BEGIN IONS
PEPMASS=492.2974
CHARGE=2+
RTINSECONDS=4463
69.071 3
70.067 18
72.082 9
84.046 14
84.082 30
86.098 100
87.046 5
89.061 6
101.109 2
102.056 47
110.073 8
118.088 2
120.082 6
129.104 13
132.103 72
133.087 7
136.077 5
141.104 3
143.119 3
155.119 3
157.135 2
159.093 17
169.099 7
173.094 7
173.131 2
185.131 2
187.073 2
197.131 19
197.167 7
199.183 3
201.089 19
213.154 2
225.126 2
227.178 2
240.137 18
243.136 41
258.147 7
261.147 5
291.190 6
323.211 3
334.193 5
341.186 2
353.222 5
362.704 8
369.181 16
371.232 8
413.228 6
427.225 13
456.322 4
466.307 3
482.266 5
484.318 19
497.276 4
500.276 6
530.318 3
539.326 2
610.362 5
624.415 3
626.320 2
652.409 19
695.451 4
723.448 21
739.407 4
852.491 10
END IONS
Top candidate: KEILPAAEI
Chance of being right: 0.99
Intensity explained: 74%; Cleavages seen: 7 of 8; Protein match: Origin recognition complex subunit 1 (ORC1, Q13415); Location: 408-416; Taxon: Homo sapiens; Precursor neutral mass: 982.580 Da; Order taken from the database: K1-E2
Identified fragments: P immonium = 70.067; E-H2O immonium = 84.046; K-NH3 immonium = 84.082; L/I immonium = 86.098; a1 = 101.109; E immonium = 102.056; y1 = 132.103; PA-CO internal = 141.104; PA internal = 169.099; AE-CO internal = 173.094; IL-CO internal = 199.183; AE internal = 201.089; IL internal = 227.178; b2-H2O = 240.137; y2-H2O = 243.136; b2 = 258.147; y2 = 261.147; b5 2+ = 291.190; b3-H2O = 353.222; PAAE internal = 369.181; b3 = 371.232; a4 = 456.322; b4-H2O = 466.307; y5-H2O = 482.266; b4 = 484.318; y5 = 500.276; a6 = 624.415; b6 = 652.409; a7 = 695.451; b7 = 723.448; b8 = 852.491

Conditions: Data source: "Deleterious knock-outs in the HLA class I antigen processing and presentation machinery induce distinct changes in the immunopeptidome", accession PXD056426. The analysed material came from Homo sapiens. Conditions of this sample: strain: HAP1; material: cultured cells; extract: HLA class I immunopeptides (W6/32 immunoprecipitation). Prep note: protease digestion skipped. Spectra were recorded on Q Exactive HF using HCD fragmentation.